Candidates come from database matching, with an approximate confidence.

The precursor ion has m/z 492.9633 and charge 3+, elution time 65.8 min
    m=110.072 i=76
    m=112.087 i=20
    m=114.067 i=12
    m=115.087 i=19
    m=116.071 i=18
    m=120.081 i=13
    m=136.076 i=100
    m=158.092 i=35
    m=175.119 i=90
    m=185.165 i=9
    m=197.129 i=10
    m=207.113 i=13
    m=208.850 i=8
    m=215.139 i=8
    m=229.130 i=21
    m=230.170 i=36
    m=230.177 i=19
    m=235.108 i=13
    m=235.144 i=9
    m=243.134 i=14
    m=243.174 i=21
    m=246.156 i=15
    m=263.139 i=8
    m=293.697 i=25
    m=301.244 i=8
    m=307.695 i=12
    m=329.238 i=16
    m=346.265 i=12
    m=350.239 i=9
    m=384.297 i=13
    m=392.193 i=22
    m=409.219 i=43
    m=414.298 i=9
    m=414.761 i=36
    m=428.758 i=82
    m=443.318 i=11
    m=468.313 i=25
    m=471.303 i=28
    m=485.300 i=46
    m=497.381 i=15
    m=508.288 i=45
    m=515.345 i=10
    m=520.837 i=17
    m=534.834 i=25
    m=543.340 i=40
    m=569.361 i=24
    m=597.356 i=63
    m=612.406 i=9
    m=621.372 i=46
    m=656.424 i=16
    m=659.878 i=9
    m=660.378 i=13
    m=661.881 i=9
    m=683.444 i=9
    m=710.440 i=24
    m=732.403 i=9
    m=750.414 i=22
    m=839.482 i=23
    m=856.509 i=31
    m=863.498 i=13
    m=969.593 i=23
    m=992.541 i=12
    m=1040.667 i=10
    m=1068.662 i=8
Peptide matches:
1. (+229.16)-VRELELVYAR (99%)
Calculated monoisotopic mass: 1475.8663 Da; Bond coverage: 9 of 9; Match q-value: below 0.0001; Protein: Major vault protein (MVP, Q14764); Location: 765-774; Species: Homo sapiens; Measured neutral mass: 1475.868 Da
Assignments: 112.087 Imm-R-NH3 | 136.076 Imm-Y | 158.092 y1-NH3 | 175.119 y1 | 207.113 int YA-CO | 215.139 int EL-CO | 229.130 y2-NH3 | 230.170 intact tag | 235.108 int YA | 235.144 int VY-CO | 243.134 int EL | 243.174 b2++ | 246.156 y2 | 263.139 int VY | 301.244 a1 | 307.695 b3++ | 329.238 b1 | 392.193 y3-NH3 | 409.219 y3 | 428.758 b5++ | 468.313 b2-NH3 | 485.300 b6++ | 508.288 y4 | 534.834 b7++ | 597.356 b3-NH3 | 621.372 y5 | 710.440 b4-NH3 | 732.403 y6-H2O | 750.414 y6 | 839.482 b5-NH3 | 856.509 b5 | 863.498 y7 | 969.593 b6 | 992.541 y8 | 1040.667 a7 | 1068.662 b7

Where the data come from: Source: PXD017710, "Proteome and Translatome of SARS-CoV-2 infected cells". Origin (species): Homo sapiens. Methanol/chloroform precipitation, urea lysis, LysC/trypsin digestion, C18 SepPak desalting, TMT labelling, pooling, high-pH reversed-phase fractionation (8 fractions); Q Exactive HF. Sample details: run type: fraction series; material: cells; fraction: 4. The peptides result from digestion with trypsin. These are HCD spectra acquired on Q Exactive HF.